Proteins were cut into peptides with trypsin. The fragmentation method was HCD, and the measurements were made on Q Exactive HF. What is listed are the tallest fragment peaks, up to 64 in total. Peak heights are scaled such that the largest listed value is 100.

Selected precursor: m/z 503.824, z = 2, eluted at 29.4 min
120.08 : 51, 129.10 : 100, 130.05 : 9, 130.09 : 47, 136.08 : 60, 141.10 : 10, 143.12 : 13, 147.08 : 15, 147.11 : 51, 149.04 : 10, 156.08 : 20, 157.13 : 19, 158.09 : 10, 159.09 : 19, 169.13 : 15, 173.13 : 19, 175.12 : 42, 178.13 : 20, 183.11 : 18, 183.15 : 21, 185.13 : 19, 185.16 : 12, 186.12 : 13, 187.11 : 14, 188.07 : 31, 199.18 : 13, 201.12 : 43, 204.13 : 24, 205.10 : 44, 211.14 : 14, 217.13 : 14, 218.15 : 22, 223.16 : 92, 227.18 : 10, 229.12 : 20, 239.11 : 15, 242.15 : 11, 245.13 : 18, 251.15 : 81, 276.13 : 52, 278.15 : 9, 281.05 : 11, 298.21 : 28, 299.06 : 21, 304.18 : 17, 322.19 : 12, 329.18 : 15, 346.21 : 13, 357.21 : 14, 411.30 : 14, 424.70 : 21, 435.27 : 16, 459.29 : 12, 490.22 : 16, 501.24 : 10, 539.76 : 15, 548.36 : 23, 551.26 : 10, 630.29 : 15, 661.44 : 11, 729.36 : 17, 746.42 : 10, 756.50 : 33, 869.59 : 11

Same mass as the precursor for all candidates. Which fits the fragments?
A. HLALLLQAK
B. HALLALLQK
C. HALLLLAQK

A = HLALLLQAK. A count of matched b and y ions gives 11 for A, 4 for B and 8 for C.

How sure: high
Fragment ions: 129.10 (y1-H2O), 130.09 (y1-NH3), 147.11 (y1), 201.12 (y2-NH3), 218.15 (y2), 223.16 (a2), 251.15 (b2), 298.21 (internal LAL), 304.18 (b3-H2O), 322.19 (b3), 329.18 (y3-NH3), 346.21 (y3), 411.30 (internal LALL), 435.27 (b4), 459.29 (y4), 548.36 (b5), 661.44 (b6), 756.50 (y7), 869.59 (y8)